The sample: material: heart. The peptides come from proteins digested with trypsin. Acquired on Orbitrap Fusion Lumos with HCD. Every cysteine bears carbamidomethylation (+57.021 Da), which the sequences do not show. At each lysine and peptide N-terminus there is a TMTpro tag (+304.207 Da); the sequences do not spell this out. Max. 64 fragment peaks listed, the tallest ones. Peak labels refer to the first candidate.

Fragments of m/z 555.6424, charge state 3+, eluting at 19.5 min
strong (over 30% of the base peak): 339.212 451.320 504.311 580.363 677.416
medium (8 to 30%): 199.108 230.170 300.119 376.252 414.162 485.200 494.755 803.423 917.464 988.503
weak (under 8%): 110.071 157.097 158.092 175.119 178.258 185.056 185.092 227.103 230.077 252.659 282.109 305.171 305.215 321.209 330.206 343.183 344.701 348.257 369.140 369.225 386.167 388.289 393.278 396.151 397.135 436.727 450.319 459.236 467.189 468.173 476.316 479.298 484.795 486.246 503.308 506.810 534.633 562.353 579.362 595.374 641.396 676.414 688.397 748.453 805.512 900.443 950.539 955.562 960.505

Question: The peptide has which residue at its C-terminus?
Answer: Lysine [K].

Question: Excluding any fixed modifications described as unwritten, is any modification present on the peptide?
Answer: No, there is none to report.

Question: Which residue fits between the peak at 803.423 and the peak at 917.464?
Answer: The interval measures 114.041 and matches asparagine (N), residue mass 114.043.

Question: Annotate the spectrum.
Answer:
y1 +K: 451.320
y2 +E: 580.363
y3 +P: 677.416
y3^2: 339.212
y4 +A: 748.453
b1 +A: 376.252
b2 +Q: 504.311
b4 +PS: 688.397
b5 +D: 803.423
b6 +N: 917.464
b7 +A: 988.503
y2-H2O: 562.353
y3-H2O^2: 330.206
y6-NH3: 960.505
b6-NH3: 900.443
a1: 348.257
a2: 476.316
int(PS-CO): 157.097
int(PS): 185.092
int(PE-CO): 199.108
int(PE): 227.103
int(DN): 230.077
int(PSD-H2O): 282.109
int(PSD): 300.119
int(PSDN): 414.162
int(PSDNA): 485.200
cleaved tag: 305.215

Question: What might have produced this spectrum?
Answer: AQPSDNAPEK [near certain]

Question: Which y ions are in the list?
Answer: y1, y2, y3 and y4.

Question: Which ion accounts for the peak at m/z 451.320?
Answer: At m/z 451.320 the ion is y1, which denotes the last residue (K), charge 1+.